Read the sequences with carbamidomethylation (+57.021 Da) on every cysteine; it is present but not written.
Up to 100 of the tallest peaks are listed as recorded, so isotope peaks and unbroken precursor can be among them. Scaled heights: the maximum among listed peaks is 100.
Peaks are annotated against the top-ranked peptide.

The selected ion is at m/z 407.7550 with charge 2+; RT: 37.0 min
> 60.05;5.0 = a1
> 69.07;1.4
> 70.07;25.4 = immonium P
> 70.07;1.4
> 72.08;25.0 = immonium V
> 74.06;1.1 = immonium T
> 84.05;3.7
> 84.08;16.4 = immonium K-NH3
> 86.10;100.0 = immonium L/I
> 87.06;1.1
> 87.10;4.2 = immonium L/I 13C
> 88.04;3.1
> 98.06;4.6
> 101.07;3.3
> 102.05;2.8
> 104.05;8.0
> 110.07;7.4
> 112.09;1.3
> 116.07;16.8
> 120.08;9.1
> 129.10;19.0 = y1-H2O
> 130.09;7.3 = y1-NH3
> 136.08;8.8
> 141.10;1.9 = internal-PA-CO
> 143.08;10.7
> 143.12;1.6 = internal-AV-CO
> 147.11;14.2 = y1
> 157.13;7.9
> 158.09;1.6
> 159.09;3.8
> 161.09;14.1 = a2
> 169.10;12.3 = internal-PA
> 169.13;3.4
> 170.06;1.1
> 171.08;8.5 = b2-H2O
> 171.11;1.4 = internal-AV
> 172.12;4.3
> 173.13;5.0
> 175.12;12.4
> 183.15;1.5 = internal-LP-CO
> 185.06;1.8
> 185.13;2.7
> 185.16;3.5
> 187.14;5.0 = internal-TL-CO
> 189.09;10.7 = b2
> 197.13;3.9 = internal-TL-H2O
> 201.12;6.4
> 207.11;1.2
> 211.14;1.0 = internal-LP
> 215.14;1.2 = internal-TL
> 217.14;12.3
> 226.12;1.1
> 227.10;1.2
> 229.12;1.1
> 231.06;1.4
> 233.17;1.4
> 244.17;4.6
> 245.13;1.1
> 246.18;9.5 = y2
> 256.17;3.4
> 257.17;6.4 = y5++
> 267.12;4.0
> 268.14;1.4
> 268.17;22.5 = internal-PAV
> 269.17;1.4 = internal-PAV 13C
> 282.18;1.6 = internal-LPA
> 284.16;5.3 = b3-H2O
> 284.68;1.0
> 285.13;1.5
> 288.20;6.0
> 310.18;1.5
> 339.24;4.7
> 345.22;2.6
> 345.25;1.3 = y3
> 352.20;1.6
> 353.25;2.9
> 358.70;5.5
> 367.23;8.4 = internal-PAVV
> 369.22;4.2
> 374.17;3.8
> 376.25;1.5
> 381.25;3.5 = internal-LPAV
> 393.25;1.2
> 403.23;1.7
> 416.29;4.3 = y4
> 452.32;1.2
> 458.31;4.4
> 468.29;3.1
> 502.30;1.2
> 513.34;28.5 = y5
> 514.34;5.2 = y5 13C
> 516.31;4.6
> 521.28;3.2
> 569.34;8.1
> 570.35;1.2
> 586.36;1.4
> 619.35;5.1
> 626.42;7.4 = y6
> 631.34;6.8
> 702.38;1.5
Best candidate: STLPAVVK (prob. 99%)
Mods: none | Calculated monoisotopic mass: 813.4960 Da | Precursor error: -0.7 ppm | Protein: Uncharacterized protein (DPMN_092895, A0A9D4R0K8) | Position in protein: 272-279 | Taxon: Dreissena polymorpha

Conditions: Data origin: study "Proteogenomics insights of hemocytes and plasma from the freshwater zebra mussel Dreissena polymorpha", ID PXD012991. The origin of the sample is Dreissena polymorpha. Enzyme: trypsin. Analysis was carried out on Q Exactive.